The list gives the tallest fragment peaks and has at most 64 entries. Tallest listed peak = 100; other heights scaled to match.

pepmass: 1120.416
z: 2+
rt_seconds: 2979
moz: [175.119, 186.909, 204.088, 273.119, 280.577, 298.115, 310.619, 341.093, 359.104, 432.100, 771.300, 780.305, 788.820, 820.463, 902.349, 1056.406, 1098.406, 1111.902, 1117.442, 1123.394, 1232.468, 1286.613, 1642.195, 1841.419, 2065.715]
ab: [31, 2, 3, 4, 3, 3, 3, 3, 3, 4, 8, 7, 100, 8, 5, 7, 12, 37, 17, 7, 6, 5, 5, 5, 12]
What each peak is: 175.119 (y1 +R) | 902.349 (y7) | 1117.442 (y9 +NT) | 1232.468 (y10 +D) | 788.820 (y13 2+ +GMR) | 1123.394 (b9) | 2065.715 (b17) | 273.119 (y2-NH3) | 780.305 (y13-NH3 2+) | 432.100 (b3-H2O) | 1111.902 (prec-NH3 2+)
Plausible peptides:
1. EC(cam)C(cam)VDGMRDNTMGYTC(cam)DR (prob. 90%)
Mods: carbamidomethylation on C2, carbamidomethylation on C3 and carbamidomethylation on C16; Chemical formula: C84H134N28O34S5; Intensity explained: 76%; Measured neutral mass: 2238.817 Da; Stretches of unproven order: E1-D5, G6-R8, N10-T11, M12-D17

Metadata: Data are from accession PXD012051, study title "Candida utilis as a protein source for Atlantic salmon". Species of origin: Salmo salar. The sample: material: blood plasma. Enzyme: trypsin. Note that the instrument was Q Exactive.